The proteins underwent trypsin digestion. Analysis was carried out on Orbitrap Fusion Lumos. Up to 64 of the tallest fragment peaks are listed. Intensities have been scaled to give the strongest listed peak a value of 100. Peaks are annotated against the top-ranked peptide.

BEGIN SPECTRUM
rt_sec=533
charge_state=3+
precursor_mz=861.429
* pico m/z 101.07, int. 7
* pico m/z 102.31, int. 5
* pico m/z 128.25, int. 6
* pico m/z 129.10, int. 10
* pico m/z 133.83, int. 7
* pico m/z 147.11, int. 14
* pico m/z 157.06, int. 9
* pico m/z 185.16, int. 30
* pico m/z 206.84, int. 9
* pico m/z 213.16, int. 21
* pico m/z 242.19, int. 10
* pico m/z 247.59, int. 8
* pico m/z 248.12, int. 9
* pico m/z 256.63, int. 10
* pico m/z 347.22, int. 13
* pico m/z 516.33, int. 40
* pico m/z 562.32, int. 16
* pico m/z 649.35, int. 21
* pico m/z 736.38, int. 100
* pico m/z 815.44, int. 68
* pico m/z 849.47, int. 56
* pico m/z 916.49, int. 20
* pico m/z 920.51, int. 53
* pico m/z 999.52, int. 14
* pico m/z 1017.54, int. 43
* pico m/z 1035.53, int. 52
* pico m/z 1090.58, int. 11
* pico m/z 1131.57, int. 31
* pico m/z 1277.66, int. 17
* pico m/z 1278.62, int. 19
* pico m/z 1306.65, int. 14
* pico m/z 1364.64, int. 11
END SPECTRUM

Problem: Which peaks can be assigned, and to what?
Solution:
147.11: y1
347.22: y3
562.32: y5
649.35: y6
736.38: y7
849.47: y8
920.51: y9
1035.53: y10
1364.64: y13
213.16: b2
516.33: b4
815.44: b7
916.49: b8
1017.54: b9
1131.57: b10
129.10: y1-H2O
242.19: y2-H2O
999.52: b9-H2O
185.16: a2
101.07: Imm-Q

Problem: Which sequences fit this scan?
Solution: VLFRPSDTTNSSNQDALSSNTSLK, very strong, 99%

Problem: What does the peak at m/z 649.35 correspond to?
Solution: The ion observed at m/z 649.35 is y6. It represents the last 6 residues (SNTSLK), charge 1+.

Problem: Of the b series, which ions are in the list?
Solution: b2, b4, b7, b8, b9 and b10.

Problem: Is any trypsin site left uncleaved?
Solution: None.

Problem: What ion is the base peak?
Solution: m/z: 736.38 | Ion: y7 | Description: the last 7 residues (SSNTSLK), charge 1+